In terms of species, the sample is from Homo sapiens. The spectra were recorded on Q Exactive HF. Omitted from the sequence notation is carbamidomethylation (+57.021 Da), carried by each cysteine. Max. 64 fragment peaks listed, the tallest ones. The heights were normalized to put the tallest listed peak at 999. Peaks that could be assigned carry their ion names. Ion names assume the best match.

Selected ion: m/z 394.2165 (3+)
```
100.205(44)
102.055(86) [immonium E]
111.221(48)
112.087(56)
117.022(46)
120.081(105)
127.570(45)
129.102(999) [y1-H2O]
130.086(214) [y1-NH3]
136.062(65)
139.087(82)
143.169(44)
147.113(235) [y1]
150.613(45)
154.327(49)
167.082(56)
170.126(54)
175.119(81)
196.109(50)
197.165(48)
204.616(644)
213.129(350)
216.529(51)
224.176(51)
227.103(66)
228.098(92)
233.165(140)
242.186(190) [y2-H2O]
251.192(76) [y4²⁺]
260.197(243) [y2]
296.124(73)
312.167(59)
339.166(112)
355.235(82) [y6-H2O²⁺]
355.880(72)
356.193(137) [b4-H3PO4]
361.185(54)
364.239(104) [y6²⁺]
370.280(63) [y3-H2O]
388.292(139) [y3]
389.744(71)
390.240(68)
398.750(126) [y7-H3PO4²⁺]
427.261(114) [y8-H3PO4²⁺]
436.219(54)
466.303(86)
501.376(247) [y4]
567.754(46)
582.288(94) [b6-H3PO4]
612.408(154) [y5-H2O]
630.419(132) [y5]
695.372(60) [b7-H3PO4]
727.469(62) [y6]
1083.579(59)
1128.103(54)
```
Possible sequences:
1. KTGS[+79.9663]PEIKLK, fairly confident, 95%
PTMs: phosphorylation on S4
Elemental formula: C49H90N13O18P
Theoretical neutral mass: 1179.6264 Da
Precursor mass error: +1.0 ppm
Bonds covered: 6 of 9
Stretches of unproven order: K1-S4